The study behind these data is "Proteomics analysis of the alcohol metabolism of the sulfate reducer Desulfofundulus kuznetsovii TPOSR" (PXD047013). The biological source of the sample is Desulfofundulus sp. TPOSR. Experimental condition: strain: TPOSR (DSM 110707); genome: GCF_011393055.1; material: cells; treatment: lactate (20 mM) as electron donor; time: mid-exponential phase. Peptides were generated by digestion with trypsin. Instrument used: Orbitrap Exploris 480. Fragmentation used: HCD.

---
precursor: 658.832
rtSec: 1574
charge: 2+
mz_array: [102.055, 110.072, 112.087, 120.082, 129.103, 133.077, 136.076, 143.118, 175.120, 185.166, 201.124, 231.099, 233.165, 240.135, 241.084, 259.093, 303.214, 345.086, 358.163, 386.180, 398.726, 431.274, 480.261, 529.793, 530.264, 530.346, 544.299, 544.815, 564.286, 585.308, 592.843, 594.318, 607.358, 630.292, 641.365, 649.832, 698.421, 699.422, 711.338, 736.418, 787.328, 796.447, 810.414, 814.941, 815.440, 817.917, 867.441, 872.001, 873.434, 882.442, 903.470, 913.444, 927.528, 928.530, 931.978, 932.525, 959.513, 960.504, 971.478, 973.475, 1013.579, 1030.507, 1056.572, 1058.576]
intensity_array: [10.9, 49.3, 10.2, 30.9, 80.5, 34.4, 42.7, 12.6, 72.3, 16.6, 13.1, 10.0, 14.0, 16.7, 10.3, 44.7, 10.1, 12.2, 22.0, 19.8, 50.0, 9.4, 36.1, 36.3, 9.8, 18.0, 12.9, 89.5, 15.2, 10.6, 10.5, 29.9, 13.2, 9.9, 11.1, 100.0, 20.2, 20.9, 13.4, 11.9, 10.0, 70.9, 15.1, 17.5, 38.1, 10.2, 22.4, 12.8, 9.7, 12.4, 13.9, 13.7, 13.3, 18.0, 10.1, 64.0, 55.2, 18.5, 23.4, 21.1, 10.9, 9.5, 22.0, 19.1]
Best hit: EEVYHEVQKR (high, 90%)
Explained intensity: 46%
Bonds covered: 8 of 9
Precursor neutral mass: 1315.649 Da
Termini: one end was not made by the enzyme
Order not shown by the fragments: H5-E6
Fragment ions: {"p-H2O²⁺": 649.832, "y1": 175.120, "y6": 796.447, "y7": 959.513, "y6²⁺": 398.726, "immonium H": 110.072, "b2": 259.093, "immonium Y": 136.076, "y8²⁺": 529.793, "y7²⁺": 480.261, "y9²⁺": 594.318, "b3": 358.163, "y8": 1058.576, "y4": 530.346, "a1": 102.055, "y9-H2O²⁺": 585.308, "b2-H2O": 241.084, "immonium R-NH3": 112.087, "y2": 303.214, "b6": 787.328, "a2": 231.099, "y3": 431.274}